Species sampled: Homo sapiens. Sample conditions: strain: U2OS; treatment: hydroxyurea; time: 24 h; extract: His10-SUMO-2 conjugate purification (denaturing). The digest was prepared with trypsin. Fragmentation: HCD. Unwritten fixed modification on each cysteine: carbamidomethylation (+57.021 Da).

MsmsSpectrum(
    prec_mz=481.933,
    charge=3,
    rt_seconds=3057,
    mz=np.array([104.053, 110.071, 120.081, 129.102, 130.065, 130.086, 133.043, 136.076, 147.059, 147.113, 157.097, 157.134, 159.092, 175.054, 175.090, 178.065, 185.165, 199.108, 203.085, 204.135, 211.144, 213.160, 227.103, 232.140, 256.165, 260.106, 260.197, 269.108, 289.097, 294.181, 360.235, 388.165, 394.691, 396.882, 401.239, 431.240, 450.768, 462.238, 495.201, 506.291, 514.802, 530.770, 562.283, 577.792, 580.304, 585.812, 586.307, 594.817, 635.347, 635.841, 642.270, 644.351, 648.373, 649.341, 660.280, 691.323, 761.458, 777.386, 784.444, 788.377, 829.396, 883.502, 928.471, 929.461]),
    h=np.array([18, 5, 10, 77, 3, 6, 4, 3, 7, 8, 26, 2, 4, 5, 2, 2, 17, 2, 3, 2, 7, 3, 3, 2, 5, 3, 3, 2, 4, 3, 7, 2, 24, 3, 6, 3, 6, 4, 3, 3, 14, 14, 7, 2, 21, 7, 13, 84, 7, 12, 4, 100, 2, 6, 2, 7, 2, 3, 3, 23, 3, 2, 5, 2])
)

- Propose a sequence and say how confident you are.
  (carb)-IVCQVGRLDRGK (0.99)

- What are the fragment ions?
  644.35 is y11++, 594.82 is y10++, 129.10 is a1, 157.10 is b1, 514.80 is y9++, 586.31 is y10-NH3++, 635.84 is y11-NH3++, 147.11 is y1, 585.81 is y10-H2O++, 635.35 is y11-H2O++, 360.24 is y3, 649.34 is b11++, 401.24 is y7++, 450.77 is y8++, 130.09 is y1-NH3, 256.17 is b2, 133.04 is immonium C(cam), 289.10 is internal CQ, 784.44 is y7-NH3, 506.29 is y9-NH3++, 396.88 is y10+++, 260.11 is internal VC, 204.14 is y2, 388.17 is internal VCQ